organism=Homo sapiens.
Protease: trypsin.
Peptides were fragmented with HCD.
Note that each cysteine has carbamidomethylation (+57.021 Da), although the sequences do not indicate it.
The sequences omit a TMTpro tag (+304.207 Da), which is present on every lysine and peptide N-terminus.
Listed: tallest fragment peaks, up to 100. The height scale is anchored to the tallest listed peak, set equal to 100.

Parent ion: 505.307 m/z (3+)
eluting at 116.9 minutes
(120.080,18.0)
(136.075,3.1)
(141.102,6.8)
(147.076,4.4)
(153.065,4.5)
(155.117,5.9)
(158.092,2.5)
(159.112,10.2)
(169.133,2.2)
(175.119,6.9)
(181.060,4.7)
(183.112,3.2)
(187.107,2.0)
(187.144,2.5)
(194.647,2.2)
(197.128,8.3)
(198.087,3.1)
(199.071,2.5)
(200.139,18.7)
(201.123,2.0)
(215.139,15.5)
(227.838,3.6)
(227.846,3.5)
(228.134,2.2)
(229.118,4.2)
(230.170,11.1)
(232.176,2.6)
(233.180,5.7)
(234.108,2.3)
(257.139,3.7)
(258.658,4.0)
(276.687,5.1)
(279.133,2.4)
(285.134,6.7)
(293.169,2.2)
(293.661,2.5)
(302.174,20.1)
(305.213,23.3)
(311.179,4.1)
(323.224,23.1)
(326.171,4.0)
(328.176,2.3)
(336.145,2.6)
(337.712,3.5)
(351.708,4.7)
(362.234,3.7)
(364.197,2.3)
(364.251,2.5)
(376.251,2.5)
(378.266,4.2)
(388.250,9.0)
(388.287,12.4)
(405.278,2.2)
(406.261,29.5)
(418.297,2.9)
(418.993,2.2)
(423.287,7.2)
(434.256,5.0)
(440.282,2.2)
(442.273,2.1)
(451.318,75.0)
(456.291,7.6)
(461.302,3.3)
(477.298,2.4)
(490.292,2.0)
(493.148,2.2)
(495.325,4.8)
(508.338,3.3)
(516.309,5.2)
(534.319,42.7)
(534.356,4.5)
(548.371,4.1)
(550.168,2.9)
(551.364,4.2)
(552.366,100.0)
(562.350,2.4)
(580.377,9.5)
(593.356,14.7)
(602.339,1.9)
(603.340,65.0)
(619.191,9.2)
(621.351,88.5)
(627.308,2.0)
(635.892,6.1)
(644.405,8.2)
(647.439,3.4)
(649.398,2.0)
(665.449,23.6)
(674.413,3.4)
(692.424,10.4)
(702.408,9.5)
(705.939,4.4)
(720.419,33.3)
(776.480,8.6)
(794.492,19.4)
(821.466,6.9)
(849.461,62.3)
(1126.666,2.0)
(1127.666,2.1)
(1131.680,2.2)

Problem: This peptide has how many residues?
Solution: It contains 8 residues.

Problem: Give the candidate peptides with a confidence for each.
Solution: TQSVEITK
Probability: 99%

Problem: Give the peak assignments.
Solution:
ion	m/z
y2	552.366
b3	621.351
y1	451.318
b3-H2O	603.340
b5	849.461
b2	534.319
b4	720.419
b1	406.261
y3	665.449
whole tag	305.213
y4	794.492
internal IT	215.139
a3	593.356
a4	692.424
internal SV-CO	159.112
b4-H2O	702.408
y4-H2O	776.480
internal IT-H2O	197.128
a5	821.466
b2-H2O	516.309
y2++	276.687
y2-H2O	534.356
internal VE	229.118
a1	378.266
y3-H2O	647.439
internal IT-CO	187.144
internal VE-CO	201.123
internal SV	187.107